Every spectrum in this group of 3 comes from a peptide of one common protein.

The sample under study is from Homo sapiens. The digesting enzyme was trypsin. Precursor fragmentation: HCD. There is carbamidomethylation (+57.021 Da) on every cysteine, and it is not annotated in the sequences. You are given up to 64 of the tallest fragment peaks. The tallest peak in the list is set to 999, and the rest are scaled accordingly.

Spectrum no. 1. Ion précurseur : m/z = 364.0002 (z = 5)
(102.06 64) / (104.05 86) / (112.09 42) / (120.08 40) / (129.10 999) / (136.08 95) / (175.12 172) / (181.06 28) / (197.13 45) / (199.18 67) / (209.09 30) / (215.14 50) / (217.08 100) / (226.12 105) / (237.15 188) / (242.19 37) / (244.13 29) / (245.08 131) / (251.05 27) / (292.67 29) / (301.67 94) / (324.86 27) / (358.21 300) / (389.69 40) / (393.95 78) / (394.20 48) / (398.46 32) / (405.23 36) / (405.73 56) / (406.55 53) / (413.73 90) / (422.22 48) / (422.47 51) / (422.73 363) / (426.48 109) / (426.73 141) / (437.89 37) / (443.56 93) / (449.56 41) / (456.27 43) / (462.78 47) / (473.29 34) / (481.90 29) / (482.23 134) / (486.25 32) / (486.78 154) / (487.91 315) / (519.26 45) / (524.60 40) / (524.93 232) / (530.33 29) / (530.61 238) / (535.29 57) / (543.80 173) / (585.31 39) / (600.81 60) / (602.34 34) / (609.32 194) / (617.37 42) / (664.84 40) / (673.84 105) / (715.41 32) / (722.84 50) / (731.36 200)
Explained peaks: 175.12 -> y1 +R, 473.29 -> y4 +AAR, 237.15 -> y4^2, 602.34 -> y5 +E, 301.67 -> y5^2, 715.41 -> y6 +I, 358.21 -> y6^2, 422.73 -> y7^2 +E, 486.78 -> y8^2 +K, 324.86 -> y8^3, 543.80 -> y9^2 +N, 609.32 -> y10^2 +M, 406.55 -> y10^3, 673.84 -> y11^2 +E, 449.56 -> y11^3, 731.36 -> y12^2 +D, 487.91 -> y12^3, 530.61 -> y13^3 +K, 456.27 -> y4-17, 585.31 -> y5-17, 292.67 -> y5-18^2, 413.73 -> y7-18^2, 535.29 -> y9-17^2, 600.81 -> y10-17^2, 664.84 -> y11-18^2, 722.84 -> y12-17^2, 199.18 -> a2, 217.08 -> int(DE-28), 242.19 -> int(LK), 244.13 -> int(KD), 245.08 -> int(DE), 486.25 -> int(LKDE), 102.06 -> imm. E, 104.05 -> imm. M, 112.09 -> imm. R-17
Peptide candidates:
- ILKDEMNKEIEAARR | confident, 99%

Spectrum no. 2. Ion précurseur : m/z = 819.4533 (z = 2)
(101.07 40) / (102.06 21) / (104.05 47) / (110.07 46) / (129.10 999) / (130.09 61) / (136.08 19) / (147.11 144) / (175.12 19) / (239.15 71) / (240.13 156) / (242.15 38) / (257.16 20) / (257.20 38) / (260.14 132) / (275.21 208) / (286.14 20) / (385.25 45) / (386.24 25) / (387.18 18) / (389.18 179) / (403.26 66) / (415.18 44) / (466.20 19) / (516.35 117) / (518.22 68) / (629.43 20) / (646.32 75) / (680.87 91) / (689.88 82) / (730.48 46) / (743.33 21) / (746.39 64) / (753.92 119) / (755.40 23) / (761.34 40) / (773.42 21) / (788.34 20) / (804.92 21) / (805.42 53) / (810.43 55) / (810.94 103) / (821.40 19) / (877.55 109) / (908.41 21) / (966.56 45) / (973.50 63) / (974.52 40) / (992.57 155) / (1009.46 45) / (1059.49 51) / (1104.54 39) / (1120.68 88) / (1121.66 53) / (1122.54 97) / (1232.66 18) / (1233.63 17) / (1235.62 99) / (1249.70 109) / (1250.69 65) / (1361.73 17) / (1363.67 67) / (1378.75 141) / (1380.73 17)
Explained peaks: 147.11 -> y1 +K, 275.21 -> y2 +K, 403.26 -> y3 +Q, 516.35 -> y4 +L, 629.43 -> y5 +I, 730.48 -> y6 +T, 877.55 -> y7 +F, 992.57 -> y8 +D, 1120.68 -> y9 +K, 1249.70 -> y10 +E, 1378.75 -> y11 +E, 689.88 -> y11^2, 753.92 -> y12^2 +K, 260.14 -> b2 +MK, 389.18 -> b3 +E, 518.22 -> b4 +E, 646.32 -> b5 +K, 761.34 -> b6 +D, 908.41 -> b7 +F, 1009.46 -> b8 +T, 1122.54 -> b9 +I, 1235.62 -> b10 +L, 1363.67 -> b11 +Q, 746.39 -> b12^2 +K, 129.10 -> y1-18, 130.09 -> y1-17, 257.20 -> y2-18, 385.25 -> y3-18, 386.24 -> y3-17, 1361.73 -> y11-17, 680.87 -> y11-18^2, 743.33 -> b6-18, 1104.54 -> b9-18, 810.43 -> parent-18^2, 810.94 -> parent-17^2, 242.15 -> int(LQ), 257.16 -> int(QK), 387.18 -> int(KEE), 101.07 -> imm. Q, 102.06 -> imm. E, 104.05 -> imm. M
Peptide candidates:
- MKEEKDFTILQKK | confident, 99%

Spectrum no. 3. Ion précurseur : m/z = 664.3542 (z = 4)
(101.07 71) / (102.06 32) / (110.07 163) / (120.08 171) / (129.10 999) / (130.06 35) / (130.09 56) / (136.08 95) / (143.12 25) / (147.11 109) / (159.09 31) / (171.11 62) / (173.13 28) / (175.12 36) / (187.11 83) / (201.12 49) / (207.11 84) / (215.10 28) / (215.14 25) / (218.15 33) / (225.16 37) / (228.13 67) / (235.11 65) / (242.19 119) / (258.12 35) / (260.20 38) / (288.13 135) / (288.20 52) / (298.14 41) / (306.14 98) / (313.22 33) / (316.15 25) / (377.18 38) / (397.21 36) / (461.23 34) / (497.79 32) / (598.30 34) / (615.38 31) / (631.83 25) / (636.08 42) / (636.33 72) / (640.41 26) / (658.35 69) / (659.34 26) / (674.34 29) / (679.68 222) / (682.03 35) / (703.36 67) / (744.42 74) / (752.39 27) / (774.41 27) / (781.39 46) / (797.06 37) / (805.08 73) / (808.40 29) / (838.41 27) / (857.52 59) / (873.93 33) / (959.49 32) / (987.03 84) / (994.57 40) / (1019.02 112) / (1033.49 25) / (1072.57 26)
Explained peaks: 147.11 -> y1 +K, 260.20 -> y2 +L, 615.38 -> y5 +VQQ, 744.42 -> y6 +E, 994.57 -> y8 +HL, 497.79 -> y8^2, 1019.02 -> y17^2, 679.68 -> y17^3, 703.36 -> y18^3 +A, 752.39 -> y19^3 +F, 781.39 -> y20^3 +S, 805.08 -> y21^3 +A, 636.08 -> y22^4 +K, 242.19 -> b2 +LK, 313.22 -> b3 +A, 129.10 -> y1-18, 130.09 -> y1-17, 987.03 -> y17-64^2, 225.16 -> b2-17, 288.13 -> int(ASF-18), 306.14 -> int(ASF), 377.18 -> int(ASFA), 101.07 -> imm. Q, 102.06 -> imm. E, 110.07 -> imm. H, 120.08 -> imm. F, 636.33 -> y22^4 13C
Peptide candidates:
- LKASFAPM[Oxidation]EDKLNQAHLEVQQLK | confident, 99%

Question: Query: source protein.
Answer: Outer dense fiber protein 2 (ODF2, Q5BJF6).

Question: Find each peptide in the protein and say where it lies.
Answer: MKEEKDFTILQKK (186-198), LKASFAPMEDKLNQAHLEVQQLK (511-533), ILKDEMNKEIEAARR (573-587).

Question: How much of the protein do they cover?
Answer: A total of 51 of 829 residues (6%).